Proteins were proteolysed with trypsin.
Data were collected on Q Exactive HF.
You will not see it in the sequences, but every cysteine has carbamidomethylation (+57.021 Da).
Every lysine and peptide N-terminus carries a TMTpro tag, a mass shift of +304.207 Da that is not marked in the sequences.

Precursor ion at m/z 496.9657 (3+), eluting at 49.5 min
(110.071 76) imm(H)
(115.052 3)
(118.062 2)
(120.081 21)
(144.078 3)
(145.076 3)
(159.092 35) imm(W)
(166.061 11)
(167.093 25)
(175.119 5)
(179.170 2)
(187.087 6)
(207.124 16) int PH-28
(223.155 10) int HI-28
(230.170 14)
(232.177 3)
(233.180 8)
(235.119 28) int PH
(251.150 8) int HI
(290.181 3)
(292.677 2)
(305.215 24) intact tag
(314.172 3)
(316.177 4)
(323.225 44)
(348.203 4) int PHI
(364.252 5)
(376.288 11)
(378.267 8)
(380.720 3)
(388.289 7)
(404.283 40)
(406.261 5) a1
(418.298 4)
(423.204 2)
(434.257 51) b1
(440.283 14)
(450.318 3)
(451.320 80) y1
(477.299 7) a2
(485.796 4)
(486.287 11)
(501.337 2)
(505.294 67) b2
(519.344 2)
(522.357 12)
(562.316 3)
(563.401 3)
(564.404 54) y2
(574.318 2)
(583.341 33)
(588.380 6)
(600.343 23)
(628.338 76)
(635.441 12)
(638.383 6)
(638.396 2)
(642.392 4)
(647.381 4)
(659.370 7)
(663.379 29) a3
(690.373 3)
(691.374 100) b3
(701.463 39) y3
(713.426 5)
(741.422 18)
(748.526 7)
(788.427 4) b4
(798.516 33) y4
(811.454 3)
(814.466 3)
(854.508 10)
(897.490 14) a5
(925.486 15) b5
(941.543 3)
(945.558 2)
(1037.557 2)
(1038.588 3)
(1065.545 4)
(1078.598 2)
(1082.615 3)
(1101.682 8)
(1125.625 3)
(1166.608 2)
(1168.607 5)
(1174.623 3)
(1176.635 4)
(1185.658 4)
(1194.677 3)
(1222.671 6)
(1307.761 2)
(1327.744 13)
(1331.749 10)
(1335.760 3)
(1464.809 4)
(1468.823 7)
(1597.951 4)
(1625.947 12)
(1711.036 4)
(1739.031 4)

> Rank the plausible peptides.
1) EAWPHIK 0.99

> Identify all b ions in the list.
b1, b2, b3, b4 and b5.

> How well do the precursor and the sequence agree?
Calculation gives m/z 496.9655, hence an error of +0.5 ppm.

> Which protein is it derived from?
6-phosphogluconate dehydrogenase, decarboxylating (Pgd, P85968), residues 148 to 154; number of other genes with the same peptide: 1.

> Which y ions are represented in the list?
y1, y2, y3 and y4.